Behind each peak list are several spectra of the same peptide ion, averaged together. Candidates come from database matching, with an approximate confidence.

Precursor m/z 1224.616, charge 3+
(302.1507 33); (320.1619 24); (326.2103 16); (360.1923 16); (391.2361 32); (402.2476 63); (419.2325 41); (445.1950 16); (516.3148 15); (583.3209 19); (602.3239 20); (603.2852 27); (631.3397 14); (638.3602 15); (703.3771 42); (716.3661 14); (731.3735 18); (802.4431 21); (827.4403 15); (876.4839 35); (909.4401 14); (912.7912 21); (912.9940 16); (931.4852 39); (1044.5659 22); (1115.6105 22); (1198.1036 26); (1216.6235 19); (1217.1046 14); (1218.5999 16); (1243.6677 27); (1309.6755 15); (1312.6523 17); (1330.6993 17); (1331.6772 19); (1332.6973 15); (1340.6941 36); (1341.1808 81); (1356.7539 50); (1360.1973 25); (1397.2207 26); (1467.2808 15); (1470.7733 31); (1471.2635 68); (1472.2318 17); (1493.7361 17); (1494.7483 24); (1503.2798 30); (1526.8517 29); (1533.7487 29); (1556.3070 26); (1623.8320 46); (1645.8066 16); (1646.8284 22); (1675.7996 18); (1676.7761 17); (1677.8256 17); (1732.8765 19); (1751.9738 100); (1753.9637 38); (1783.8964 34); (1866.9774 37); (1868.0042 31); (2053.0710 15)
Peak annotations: y4 at 402.2476 | y6 +AE at 602.3239 | y7 +T at 703.3771 | y8 +V at 802.4431 | y9 +E at 931.4852 | y10 +I at 1044.5659 | y11 +A at 1115.6105 | y12 +Q at 1243.6677 | y13 +I at 1356.7539 | y15 +GI at 1526.8517 | y17 +PQ at 1751.9738 | y17++ at 876.4839 | y18 +D at 1866.9774 | precursor-H2O+++ at 1218.5999 | internal-ATF-H2O at 302.1507 | internal-ATF at 320.1619 | internal-ATFV at 419.2325 | y18 13C at 1868.0042
Proposed peptide: N[+0.9840]MREDEGLADRATFVVDPQGIIQAIEVTAEGIGR
Conf.: very likely
Molecular formula: C156H255N45O55S
Monoisotopic mass: 3670.8261 Da
Matched intensity: 38%
Bond coverage: 12 of 33
From protein: Alkyl hydroperoxide reductase C (ahpC, P0AE08)

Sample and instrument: The biological source of the sample is Escherichia coli. Tandem mass spectra were obtained by HCD.